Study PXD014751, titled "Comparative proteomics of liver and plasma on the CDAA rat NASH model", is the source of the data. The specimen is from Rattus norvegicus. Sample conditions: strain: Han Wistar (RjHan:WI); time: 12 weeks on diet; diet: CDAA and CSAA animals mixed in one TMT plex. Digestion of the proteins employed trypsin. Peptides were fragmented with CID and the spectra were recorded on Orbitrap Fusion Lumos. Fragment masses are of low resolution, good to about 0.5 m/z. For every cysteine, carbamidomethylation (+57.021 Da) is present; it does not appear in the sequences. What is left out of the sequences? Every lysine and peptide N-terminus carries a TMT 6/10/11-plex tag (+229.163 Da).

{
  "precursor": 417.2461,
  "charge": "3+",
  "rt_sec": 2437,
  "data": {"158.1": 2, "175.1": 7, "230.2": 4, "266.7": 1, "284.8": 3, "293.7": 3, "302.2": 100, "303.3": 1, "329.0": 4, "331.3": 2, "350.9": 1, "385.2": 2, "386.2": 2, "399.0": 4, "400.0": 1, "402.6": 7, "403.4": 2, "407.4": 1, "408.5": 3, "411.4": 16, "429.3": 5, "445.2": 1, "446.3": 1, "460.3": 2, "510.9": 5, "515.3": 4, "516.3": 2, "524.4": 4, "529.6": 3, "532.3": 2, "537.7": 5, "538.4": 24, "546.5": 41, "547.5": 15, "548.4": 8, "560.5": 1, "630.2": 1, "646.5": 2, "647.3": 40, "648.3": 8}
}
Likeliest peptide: TSNDAKR
Posterior probability: 99%
Formula: C46[13C]8H94N14[15N]2O17 | Intensity explained: 58% | Backbone bonds with an ion: 3 of 6 | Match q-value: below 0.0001 | From protein: Protein disulfide-isomerase A4 (Pdia4, P38659) | Protein positions: 400-406 | Species: Rattus norvegicus | Measured neutral mass: 1248.716 Da | Order not fixed by the main ion series: S2-D4, A5-K6
Assignments:
ion	m/z
y3^2	302.2
b4	647.3
b6^2	538.4
precursor-H2O^3	411.4
b4 iso1	648.3
y1	175.1
b1	331.3